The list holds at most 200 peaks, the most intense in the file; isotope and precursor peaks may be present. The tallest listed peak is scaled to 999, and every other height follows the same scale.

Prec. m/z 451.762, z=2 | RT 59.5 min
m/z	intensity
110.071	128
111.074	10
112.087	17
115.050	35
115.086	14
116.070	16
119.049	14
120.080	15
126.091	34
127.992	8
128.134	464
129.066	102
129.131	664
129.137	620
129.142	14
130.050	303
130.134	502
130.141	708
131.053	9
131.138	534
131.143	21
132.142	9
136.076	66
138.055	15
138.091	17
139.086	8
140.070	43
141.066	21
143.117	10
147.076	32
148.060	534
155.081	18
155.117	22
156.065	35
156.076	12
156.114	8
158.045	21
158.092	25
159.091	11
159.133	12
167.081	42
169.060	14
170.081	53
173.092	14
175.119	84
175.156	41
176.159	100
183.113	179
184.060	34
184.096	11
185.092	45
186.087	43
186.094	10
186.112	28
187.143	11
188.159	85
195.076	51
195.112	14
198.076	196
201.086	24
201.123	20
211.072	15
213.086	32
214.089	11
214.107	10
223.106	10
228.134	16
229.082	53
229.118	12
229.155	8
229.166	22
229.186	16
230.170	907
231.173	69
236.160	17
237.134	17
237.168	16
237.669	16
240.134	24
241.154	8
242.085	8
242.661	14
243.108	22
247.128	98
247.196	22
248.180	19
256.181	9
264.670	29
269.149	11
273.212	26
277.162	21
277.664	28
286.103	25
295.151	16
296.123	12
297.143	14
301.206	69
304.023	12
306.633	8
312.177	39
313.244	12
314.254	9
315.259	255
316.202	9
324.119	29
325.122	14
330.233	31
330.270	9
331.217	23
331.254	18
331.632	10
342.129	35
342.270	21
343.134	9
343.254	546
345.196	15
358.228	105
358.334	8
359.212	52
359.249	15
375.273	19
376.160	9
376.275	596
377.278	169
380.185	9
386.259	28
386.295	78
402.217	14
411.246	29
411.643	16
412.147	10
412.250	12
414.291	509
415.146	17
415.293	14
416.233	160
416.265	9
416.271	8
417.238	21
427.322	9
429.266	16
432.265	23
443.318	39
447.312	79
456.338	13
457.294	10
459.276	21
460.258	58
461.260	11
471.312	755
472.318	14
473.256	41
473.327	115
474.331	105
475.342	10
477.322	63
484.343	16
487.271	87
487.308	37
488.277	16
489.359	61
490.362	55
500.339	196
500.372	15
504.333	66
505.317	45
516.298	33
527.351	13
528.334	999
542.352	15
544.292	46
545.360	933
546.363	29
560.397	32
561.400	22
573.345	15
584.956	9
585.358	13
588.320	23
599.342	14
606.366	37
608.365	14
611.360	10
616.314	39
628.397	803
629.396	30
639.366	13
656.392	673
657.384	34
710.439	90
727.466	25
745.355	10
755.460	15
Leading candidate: [+229.1629]-LAGGQVE, 0.98
Modifications: a TMT 6/10/11-plex tag on the N-terminus | Molecular formula: C36[13C]4H68N9[15N]O13 | Calculated monoisotopic mass: 901.5072 Da | Share of listed intensity explained: 62% | Protein's organism: Homo sapiens
Fragment assignments:
528.334 b4
230.170 cleaved tag
628.397 a5
471.312 b3
130.141 tag reporter
656.392 b5
129.131 tag reporter
129.137 tag reporter
343.254 b1
131.138 tag reporter
148.060 y1
414.291 b2
130.134 tag reporter
128.134 tag reporter
130.050 y1-H2O
315.259 a1
500.339 a4
247.128 y2
386.295 a2
231.173 cleaved tag iso1
186.087 AGG internal
443.318 a3
629.396 a5 iso1
727.466 a6
243.108 GGQ internal
131.143 tag reporter
755.460 b6
472.318 b3 iso1
415.293 b2 iso1
129.142 tag reporter
639.366 b5-NH3
229.118 y2-H2O
131.053 y1-H2O iso1
132.142 tag reporter iso1

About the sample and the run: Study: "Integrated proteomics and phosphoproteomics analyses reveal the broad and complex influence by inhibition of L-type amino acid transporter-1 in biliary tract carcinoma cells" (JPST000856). Sample from Homo sapiens. The sample: strain: KKU-213; material: biliary tract cancer cells; extract: whole proteome. Enzyme used for proteolysis: trypsin. The instrument was Q Exactive.